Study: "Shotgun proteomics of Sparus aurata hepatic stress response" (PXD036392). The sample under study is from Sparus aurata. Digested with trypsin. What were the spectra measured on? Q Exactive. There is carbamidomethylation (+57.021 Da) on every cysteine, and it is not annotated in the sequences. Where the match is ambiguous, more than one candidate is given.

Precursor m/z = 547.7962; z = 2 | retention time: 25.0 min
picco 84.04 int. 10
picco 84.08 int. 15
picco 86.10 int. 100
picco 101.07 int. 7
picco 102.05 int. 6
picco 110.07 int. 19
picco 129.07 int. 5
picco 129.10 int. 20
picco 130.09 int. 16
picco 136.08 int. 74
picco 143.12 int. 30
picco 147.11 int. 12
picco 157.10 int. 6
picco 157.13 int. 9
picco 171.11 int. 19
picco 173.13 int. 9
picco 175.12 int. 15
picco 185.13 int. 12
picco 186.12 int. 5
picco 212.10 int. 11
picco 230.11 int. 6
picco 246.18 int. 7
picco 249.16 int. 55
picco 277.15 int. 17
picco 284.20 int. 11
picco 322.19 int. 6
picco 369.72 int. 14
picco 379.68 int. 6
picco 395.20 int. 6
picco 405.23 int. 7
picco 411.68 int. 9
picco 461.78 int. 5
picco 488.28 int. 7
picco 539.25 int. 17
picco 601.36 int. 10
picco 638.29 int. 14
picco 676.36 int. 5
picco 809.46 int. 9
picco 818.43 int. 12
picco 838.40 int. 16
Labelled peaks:
- y1, 147.11
- y2, 246.18
- y7, 676.36
- y9, 818.43
- b2, 277.15
- y1-H2O, 129.10
- y1-NH3, 130.09
- a2, 249.16
- AG-CO internal, 101.07
- AG internal, 129.07
- LA-CO internal, 157.13
- LA internal, 185.13
- AGT-H2O internal, 212.10
- AGT internal, 230.11
- immonium K-NH3, 84.08
- immonium L/I, 86.10
- immonium Y, 136.08
Top hit: YLAAGTSNAVK
Assignment confidence: 0.90
Mods: none; Formula: C48H79N13O16; Theoretical neutral mass: 1093.5768 Da; Error: +1.0 ppm; Matched intensity: 60%; Protein match: Rab-like protein 3 (RABL3, A0A671XVB4); Neutral mass: 1093.578 Da; Order not fixed by the main ion series: Y1-L2, G5-A9
Another precursor seems to contribute: AVIAHINQVK (2+), giving b2 171.11, b3 284.20, y4 488.28, y5 601.36, y7 809.46